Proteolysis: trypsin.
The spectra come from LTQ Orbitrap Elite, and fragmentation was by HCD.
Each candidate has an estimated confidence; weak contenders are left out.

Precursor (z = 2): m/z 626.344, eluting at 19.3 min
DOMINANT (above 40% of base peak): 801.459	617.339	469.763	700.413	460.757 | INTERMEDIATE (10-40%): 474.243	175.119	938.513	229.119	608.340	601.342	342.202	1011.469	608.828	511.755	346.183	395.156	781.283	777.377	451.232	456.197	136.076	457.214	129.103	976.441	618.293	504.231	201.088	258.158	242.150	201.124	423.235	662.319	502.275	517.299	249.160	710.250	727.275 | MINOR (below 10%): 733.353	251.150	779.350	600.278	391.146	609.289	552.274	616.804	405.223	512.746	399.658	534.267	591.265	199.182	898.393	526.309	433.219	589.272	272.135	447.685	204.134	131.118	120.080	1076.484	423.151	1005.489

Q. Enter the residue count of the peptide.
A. Residues: 11.

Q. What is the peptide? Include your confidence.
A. EALHTVVNNVR [99%]

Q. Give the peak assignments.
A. 801.46 [y7], 617.34 [parent-H2O(2+)], 469.76 [y8(2+)], 700.41 [y6], 460.76 [y8-H2O(2+)], 175.12 [y1], 938.51 [y8], 601.34 [y5], 451.23 [b4], 201.09 [b2], 201.12 [internal TV], 423.24 [a4], 502.28 [y4], 517.30 [y9-H2O(2+)], 251.15 [internal LH], 552.27 [b5], 534.27 [b5-H2O], 526.31 [y9(2+)], 433.22 [b4-H2O]

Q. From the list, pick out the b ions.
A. b2, b4 and b5.